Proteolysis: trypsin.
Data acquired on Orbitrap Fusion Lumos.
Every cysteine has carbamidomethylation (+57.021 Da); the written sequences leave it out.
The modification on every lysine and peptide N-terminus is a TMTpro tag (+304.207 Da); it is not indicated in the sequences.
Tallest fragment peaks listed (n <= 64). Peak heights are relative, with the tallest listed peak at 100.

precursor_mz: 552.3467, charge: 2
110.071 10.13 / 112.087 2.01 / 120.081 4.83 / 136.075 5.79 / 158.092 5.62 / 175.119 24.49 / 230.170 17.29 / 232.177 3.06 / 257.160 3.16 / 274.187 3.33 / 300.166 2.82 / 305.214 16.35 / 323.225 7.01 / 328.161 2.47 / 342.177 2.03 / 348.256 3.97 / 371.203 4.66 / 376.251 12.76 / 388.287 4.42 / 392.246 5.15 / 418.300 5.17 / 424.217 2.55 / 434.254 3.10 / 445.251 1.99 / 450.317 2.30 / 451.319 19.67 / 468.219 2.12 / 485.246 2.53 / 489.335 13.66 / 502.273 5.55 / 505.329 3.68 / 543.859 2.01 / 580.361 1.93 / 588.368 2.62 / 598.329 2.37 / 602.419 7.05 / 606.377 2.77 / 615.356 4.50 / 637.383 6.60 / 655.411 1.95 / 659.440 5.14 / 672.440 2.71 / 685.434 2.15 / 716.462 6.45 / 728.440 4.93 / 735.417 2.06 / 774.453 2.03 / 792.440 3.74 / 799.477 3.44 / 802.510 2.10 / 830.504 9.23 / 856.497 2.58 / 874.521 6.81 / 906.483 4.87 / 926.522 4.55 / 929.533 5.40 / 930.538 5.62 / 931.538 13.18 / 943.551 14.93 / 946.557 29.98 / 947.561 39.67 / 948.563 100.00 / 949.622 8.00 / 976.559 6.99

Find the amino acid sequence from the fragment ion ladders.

The precursor at m/z 552.3467 with charge 2+ has a neutral mass of 1102.679 Da.

y-ion ladder, read starting at the C-terminus, from H2O plus a proton (19.018):
y1 175.119: +156.101 = R
y2 274.187: +99.068 = V
y4 445.251: +171.064 = perhaps G + N (order unknown)
y5 502.273: +57.022 = G
y6 615.356: +113.083 = L/I
y7 728.440: +113.084 = L/I
Last y ion to whole peptide (MH+): 375.25 = A with the terminal +304.21

The b series is read from the N-terminus and starts from a proton (1.007):
b1 376.251: +375.244 = A with the terminal +304.21
b2 489.335: +113.084 = L/I
b3 602.419: +113.084 = L/I
b4 659.440: +57.021 = G
b5 716.462: +57.022 = G
b6 830.504: +114.042 = N
From the final b ion to the full peptide (MH+, water subtracted): 255.17 = perhaps R + V (order unknown)

The peptide ALLGGNVR is the match, with a theoretical mass of 1102.678 Da. Caveat: nothing in these steps tells L from I.

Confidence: almost certain, 99%
Assignments: {"y1": 175.119, "y2": 274.187, "y4": 445.251, "y5": 502.273, "y6": 615.356, "y7": 728.440, "b1": 376.251, "b2": 489.335, "b3": 602.419, "b4": 659.440, "b5": 716.462, "b6": 830.504, "y1-NH3": 158.092, "y2-NH3": 257.160, "y3-NH3": 371.203, "y5-NH3": 485.246, "y6-NH3": 598.329, "a1": 348.256, "a6": 802.510, "int(GGNV)": 328.161, "int(LGGN)": 342.177, "immonium R-NH3": 112.087, "tag ion": 305.214}